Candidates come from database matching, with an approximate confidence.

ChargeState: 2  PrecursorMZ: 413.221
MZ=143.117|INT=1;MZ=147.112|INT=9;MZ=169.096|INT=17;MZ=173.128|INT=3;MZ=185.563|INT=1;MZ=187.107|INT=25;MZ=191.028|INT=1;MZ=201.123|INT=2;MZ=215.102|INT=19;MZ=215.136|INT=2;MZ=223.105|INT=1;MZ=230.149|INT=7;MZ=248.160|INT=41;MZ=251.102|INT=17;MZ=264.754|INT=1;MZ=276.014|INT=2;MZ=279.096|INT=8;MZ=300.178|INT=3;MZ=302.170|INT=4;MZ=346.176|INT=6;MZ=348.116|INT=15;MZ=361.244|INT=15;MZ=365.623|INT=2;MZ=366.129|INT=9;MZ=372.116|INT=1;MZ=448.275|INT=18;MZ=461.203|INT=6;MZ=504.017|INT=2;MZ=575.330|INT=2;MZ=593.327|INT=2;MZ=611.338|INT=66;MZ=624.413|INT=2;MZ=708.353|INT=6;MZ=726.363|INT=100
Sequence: VDYSITK
ID confidence: 0.99
Alternative assignments: none found
Formula: C37H60N8O13; Share of listed intensity explained: 89%; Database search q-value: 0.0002; Organism: Homo sapiens; Observed mass: 824.427 Da
Matched peaks:
- 147.112: y(1)
- 248.160: y(2)
- 361.244: y(3)
- 448.275: y(4)
- 611.338: y(5)
- 726.363: y(6)
- 215.102: b(2)
- 230.149: y(2)-18
- 593.327: y(5)-18
- 708.353: y(6)-18
- 187.107: a(2)
- 173.128: SI-28 internal
- 201.123: SI internal
- 215.136: IT internal
- 223.105: YS-28 internal
- 251.102: YS internal
- 279.096: DY internal
- 302.170: SIT internal
- 348.116: DYS-18 internal
- 366.129: DYS internal

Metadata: Source species: Homo sapiens. Recorded for this sample: strain: HCT116; material: cells; treatment: doxorubicin and biotin; dose: doxorubicin 1 µM; biotin 50 µM; time: 24 h; medium: McCoy's 5A with dialyzed FBS; extract: streptavidin enrichment of biotinylated proteins. Proteins were subjected to digestion with trypsin. The measurements were made on Q Exactive. Processing: isotope clusters collapsed and converted to charge 1; other peaks left as measured.